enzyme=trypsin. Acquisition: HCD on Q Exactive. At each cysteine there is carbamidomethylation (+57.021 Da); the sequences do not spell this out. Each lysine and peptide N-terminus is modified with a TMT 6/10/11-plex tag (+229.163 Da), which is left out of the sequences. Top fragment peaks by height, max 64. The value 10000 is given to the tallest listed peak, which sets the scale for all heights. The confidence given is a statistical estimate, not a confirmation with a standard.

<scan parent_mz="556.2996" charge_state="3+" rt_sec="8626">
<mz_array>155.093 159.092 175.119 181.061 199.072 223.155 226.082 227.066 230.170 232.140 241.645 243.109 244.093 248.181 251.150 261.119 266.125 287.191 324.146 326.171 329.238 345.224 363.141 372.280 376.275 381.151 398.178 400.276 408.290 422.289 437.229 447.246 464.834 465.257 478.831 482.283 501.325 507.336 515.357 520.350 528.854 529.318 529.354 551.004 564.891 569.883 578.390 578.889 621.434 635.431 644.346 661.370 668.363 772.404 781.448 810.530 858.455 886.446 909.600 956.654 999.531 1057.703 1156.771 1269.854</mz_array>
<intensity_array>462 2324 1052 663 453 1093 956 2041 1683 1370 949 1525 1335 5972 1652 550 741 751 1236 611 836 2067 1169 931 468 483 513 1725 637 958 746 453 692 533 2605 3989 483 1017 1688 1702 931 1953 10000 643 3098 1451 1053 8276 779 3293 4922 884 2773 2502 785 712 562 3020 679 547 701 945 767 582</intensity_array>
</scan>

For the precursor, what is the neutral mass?
1665.877 Da, where the mass equals 3 times (m/z − 1.00728).

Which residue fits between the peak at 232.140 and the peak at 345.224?
Gap of 113.084 observed, consistent with residue mass 113.084 for leucine or isoleucine (L/I).

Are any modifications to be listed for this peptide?
No reportable modification.

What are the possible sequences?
{"GLEDQNLWHIGR": 0.99}

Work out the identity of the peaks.
159.092 -> imm(W) | 175.119 -> y1 | 230.170 -> cleaved tag | 232.140 -> y2 | 241.645 -> y4++ | 287.191 -> b1 | 326.171 -> y5-NH3++ | 345.224 -> y3 | 372.280 -> a2 | 400.276 -> b2 | 437.229 -> int. LWH | 465.257 -> y4-NH3 | 482.283 -> y4 | 501.325 -> a3 | 529.318 -> b3 | 644.346 -> b4 | 668.363 -> y5 | 772.404 -> b5 | 781.448 -> y6 | 858.455 -> a6 | 886.446 -> b6 | 999.531 -> b7

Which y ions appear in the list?
y1, y2, y3, y4, y5 and y6.

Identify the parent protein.
Nectin-4 (NECTIN4, Q96NY8), residues 252 to 263.

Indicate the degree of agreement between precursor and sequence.
Since the calculated m/z is 556.3003, the error works out to -1.2 ppm.

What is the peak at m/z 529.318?
The ion at m/z 529.318 is b3, corresponding to the first 3 residues (GLE), charge 1+.